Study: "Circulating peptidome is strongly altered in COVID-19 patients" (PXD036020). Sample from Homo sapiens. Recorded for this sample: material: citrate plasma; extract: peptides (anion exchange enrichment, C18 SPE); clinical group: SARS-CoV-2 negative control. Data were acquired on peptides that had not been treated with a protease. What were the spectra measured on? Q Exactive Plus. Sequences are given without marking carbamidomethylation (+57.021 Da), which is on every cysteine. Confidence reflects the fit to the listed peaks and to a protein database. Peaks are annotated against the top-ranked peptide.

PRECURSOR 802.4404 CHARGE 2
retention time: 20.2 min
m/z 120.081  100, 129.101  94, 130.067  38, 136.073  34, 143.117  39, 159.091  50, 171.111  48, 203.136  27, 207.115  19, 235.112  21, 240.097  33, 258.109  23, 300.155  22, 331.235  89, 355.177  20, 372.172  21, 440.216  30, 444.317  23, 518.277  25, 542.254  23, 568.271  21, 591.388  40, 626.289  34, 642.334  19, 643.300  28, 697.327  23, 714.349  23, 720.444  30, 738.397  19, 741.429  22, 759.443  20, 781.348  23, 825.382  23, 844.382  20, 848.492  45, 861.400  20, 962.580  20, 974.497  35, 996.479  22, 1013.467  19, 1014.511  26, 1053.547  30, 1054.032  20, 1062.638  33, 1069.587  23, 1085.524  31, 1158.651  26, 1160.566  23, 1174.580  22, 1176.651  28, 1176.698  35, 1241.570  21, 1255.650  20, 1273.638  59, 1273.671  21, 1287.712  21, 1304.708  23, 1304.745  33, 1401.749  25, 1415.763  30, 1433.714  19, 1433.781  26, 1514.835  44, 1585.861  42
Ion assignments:
203.136	y2
331.235	y3
444.317	y4
591.388	y5
848.492	y7
1062.638	y9
1176.651	y10
1304.708	y11
1433.781	y12
171.111	b2
300.155	b3
542.254	b5
643.300	b6
1160.566	b10
1273.638	b11
1401.749	b12
1514.835	b13
1158.651	y10-H2O
1287.712	y11-NH3
1415.763	y12-H2O
626.289	b6-NH3
996.479	b9-NH3
1255.650	b11-H2O
143.117	a2
240.097	int(EQ-H2O)
258.109	int(EQ)
120.081	Imm-F
ID: AVEQNTLQEFLKLA
Estimated probability: 0.99
Runners-up: none found
Modifications: none
Molecular formula: C72H118N18O23
Error: +2.8 ppm
Intensity explained: 49%
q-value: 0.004
Protein match: SH3 domain-binding glutamic acid-rich-like protein 3 (SH3BGRL3, Q9H299)
Location: 80-93
Observed mass: 1602.866 Da
Order taken from the database: A1-V2, Q8-E9